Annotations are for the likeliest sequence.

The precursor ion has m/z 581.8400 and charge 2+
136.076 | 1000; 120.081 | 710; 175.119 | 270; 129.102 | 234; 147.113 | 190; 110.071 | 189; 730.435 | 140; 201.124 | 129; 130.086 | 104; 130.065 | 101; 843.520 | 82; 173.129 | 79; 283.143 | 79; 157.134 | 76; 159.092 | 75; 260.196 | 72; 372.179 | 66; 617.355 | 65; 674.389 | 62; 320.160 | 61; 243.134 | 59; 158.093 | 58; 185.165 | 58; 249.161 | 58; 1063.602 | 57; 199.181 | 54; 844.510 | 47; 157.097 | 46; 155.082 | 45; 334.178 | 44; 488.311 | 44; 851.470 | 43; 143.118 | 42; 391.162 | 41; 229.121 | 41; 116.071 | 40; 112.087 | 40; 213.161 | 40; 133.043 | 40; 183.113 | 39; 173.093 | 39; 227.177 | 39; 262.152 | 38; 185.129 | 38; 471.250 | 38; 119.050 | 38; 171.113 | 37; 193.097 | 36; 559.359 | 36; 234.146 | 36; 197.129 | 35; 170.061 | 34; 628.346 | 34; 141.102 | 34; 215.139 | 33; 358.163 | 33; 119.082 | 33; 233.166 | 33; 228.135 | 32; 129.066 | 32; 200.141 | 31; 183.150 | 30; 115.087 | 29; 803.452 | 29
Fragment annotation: [(129.102, "a2"), (130.086, "y1-NH3"), (136.076, "Imm-Y"), (147.113, "y1"), (157.097, "b2"), (260.196, "y2"), (320.160, "b3"), (334.178, "internal-GYL"), (358.163, "internal-EEV"), (372.179, "internal-LEE"), (488.311, "y4"), (617.355, "y5"), (730.435, "y6"), (843.520, "y7"), (1063.602, "y9")]
Peptide candidates:
- VGYLLEEVLK: very high, 99%
Modifications: none; Formula: C55H91N11O16; Calculated monoisotopic mass: 1161.6645 Da; Explained intensity: 40%; Protein's organism: Oryctolagus cuniculus; Measured neutral mass: 1161.665 Da; Order taken from the database: E7-V8

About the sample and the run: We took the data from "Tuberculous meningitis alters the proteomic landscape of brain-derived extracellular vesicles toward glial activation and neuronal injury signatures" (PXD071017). The origin of the sample is Oryctolagus cuniculus. Experimental condition: material: brain-derived extracellular vesicles. The digesting enzyme was trypsin. Instrument used: Orbitrap Exploris 240.